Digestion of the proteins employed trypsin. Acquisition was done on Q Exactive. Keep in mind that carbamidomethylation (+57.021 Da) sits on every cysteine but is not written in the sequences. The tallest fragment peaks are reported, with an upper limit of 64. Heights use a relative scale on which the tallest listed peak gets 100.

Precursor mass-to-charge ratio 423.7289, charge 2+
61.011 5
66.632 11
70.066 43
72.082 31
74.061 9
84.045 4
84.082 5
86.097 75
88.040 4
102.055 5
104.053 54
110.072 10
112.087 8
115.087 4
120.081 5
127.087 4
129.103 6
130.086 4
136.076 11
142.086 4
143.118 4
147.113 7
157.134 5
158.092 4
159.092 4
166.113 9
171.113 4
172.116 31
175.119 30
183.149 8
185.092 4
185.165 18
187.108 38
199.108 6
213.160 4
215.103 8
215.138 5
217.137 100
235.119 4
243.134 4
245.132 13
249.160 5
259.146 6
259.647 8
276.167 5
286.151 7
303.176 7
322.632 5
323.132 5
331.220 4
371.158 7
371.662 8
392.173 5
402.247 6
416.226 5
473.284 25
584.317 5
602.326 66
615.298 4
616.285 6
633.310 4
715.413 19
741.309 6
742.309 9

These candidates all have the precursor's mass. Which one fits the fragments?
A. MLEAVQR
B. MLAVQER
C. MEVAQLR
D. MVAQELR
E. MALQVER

It's A: MLEAVQR. Matched fragment ions of the b and y series: 7 for A, 4 for B, 2 for C, 2 for D and 2 for E.

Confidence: 0.99
Assignments:
175.119	y1+ +R
303.176	y2+ +Q
402.247	y3+ +V
473.284	y4+ +A
602.326	y5+ +E
715.413	y6+ +L
245.132	b2+ +ML
158.092	y1-NH3+
286.151	y2-NH3+
584.317	y5-H2O+
217.137	a2+
143.118	int. AV-CO
171.113	int. AV
215.138	int. LE-CO
243.134	int. LE
72.082	V immonium
84.045	E-H2O immonium
86.097	L/I immonium
102.055	E immonium
104.053	M immonium
112.087	R-NH3 immonium